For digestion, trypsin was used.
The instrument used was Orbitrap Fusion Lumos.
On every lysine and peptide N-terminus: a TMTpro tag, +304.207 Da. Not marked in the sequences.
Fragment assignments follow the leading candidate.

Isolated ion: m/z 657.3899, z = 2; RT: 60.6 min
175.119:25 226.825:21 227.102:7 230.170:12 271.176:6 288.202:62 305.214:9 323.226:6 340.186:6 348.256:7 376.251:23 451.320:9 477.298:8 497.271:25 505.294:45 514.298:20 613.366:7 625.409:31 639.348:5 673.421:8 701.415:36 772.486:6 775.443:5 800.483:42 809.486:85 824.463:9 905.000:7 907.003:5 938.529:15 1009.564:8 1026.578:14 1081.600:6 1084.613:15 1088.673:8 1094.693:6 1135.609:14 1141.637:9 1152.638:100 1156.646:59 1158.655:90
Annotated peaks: 175.119 y1, 227.102 EP internal, 271.176 y2-NH3, 288.202 y2, 305.214 tag ion, 340.186 PEL internal, 348.256 a1, 376.251 b1, 477.298 a2, 497.271 y4-NH3, 505.294 b2, 514.298 y4, 613.366 y5, 673.421 a4, 701.415 b4, 772.486 a5, 800.483 b5, 809.486 y7, 938.529 y8, 1026.578 b7
Matches: {"AEPVVPELR": "very high"}
Modifications: only the fixed ones; Elemental formula: C53[13C]7H101N13[15N]2O17; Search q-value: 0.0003; Measured neutral mass: 1312.765 Da